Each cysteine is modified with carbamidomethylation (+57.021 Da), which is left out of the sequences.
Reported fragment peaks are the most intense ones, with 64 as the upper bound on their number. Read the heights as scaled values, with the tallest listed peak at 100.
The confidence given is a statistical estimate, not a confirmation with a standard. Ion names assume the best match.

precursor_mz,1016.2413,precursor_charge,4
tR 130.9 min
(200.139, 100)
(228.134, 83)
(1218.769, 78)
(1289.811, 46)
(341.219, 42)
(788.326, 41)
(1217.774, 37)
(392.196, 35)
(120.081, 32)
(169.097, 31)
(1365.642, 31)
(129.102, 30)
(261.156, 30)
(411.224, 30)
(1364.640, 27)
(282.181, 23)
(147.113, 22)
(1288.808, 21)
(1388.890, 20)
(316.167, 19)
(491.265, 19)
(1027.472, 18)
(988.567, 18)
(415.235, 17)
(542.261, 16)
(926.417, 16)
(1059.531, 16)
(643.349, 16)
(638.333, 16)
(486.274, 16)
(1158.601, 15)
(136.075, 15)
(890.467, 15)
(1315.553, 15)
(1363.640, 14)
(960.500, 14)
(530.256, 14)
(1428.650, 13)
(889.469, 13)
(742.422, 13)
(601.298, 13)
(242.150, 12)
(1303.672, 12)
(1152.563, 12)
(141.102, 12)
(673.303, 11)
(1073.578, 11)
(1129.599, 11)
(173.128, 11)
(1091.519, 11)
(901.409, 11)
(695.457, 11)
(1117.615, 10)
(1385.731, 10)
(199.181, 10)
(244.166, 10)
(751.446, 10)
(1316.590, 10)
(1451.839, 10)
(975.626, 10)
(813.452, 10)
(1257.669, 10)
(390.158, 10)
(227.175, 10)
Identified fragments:
120.081,Imm-F
129.102,y(1)-H2O+
136.075,Imm-Y
147.113,y(1)+
200.139,a(2)+
228.134,b(2)+
261.156,y(2)+
282.181,internal LPA
341.219,b(3)+
392.196,y(3)+
411.224,internal PALE
486.274,internal VILC
491.265,y(4)+
542.261,internal PALEM
638.333,y(5)+
673.303,internal PALEMM
926.417,y(7)+
1027.472,y(8)+
1315.553,y(10)+
1428.650,y(11)+
Peptide call: NILPALEMMDPYEQNLVQAHNVILCQTCQFVMNK
Confidence: 90%
Mods: only the fixed ones
Calculated monoisotopic mass: 4060.9341 Da
Error: +0.5 ppm
Explained intensity: 43%
Protein match: Prosaposin (Psap, Q61207)
Residues: 293-326
Precursor neutral mass: 4060.936 Da

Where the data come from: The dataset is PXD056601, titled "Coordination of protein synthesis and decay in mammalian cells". Taxon: Mus musculus. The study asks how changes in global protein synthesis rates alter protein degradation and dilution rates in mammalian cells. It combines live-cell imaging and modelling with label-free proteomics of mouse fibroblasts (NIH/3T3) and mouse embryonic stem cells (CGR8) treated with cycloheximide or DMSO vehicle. The enzyme used for digestion was trypsin. Instrument = Orbitrap Exploris 480; fragmentation = HCD.